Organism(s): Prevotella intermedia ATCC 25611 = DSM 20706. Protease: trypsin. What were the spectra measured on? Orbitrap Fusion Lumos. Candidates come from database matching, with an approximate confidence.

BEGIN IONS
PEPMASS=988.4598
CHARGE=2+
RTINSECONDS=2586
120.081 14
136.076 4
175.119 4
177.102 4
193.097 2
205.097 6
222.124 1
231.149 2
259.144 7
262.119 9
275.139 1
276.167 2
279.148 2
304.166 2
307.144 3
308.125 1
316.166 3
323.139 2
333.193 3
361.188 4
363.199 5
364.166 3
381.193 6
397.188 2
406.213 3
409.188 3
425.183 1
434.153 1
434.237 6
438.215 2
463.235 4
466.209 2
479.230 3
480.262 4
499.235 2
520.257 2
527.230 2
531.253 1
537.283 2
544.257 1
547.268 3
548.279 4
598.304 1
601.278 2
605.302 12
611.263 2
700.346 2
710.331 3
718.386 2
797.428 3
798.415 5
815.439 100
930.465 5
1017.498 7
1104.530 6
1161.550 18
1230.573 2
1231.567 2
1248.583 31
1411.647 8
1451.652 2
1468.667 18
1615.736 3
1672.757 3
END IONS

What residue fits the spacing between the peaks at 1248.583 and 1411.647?
The gap comes to 163.064. The residue that fits is tyrosine (Y), residue mass 163.063.

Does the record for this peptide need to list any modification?
No.

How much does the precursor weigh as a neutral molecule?
Applying (m/z − 1.00728) × 2 yields 1974.905 Da.

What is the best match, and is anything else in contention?
1. VGFGFGYSGSSDPLGNASTR (0.99)

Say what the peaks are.
y1 175.12
y2 276.17
y3 363.20
y4 434.24
y5 548.28
y6 605.30
y7 718.39
y8 815.44
y9 930.47
y10 1017.50
y11 1104.53
y12 1161.55
y13 1248.58
y14 1411.65
y15 1468.67
y16 1615.74
y17 1672.76
b3 304.17
b4 361.19
y5-17 531.25
y8-18 797.43
y8-17 798.42
y11-17(2+) 544.26
y13-18 1230.57
y13-17 1231.57
y15-17 1451.65
b6-18 547.27
b7-18 710.33
a4 333.19
int(GF-28) 177.10
int(GF) 205.10
int(GFG) 262.12
int(GYS) 308.13
int(GFGF) 409.19
int(GFGY) 425.18
immonium F 120.08
immonium Y 136.08

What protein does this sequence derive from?
Outer membrane protein beta-barrel domain-containing protein (CTI16_00495, A0AAJ3RI53), residues 74 to 93 (not unique: other genes encoding it, 1).

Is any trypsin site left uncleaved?
Count: 0.

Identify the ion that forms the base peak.
You are looking at y8 at m/z 815.439, which corresponds to the last 8 residues (PLGNASTR), charge 1+.